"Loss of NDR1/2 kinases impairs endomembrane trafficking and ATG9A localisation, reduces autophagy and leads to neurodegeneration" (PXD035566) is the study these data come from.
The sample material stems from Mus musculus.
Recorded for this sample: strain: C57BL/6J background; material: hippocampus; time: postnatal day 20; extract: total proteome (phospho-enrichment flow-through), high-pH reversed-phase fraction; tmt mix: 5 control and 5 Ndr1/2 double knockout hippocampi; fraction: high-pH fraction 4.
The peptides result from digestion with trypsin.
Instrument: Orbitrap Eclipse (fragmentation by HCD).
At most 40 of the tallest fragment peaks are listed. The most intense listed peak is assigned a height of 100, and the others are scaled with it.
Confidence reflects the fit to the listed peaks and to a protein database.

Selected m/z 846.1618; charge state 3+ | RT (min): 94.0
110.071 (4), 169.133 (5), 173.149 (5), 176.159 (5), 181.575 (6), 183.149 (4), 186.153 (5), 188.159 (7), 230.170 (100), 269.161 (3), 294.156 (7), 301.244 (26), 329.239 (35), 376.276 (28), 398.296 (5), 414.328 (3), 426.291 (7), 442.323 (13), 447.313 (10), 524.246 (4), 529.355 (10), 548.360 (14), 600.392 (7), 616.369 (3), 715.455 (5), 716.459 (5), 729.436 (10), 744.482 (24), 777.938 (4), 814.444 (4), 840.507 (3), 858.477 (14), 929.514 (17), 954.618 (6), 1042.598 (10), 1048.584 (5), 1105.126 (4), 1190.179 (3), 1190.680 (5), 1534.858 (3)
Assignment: [TMT6plex]-VISAEEALPGRTEPIPVTAK[TMT6plex]
P(correct): 99%
Alternatives: none
Mods: a TMT 6/10/11-plex tag on the N-terminus and a TMT 6/10/11-plex tag on K20; Molecular formula: C108[13C]8H196N26[15N]2O34; Backbone bonds with an ion: 13 of 19; Taxon: Mus musculus; Observed mass: 2535.464 Da; Residues whose order the peaks leave open: P9-E13, P14-I15, P16-V17
What each peak is: 230.170 is intact tag | 301.244 is a1 | 329.239 is b1 | 376.276 is y1 | 414.328 is a2 | 442.323 is b2 | 447.313 is y2 | 529.355 is b3 | 548.360 is y3 | 600.392 is b4 | 729.436 is b5 | 744.482 is y5 | 858.477 is b6 | 929.514 is b7 | 954.618 is y7 | 1042.598 is b8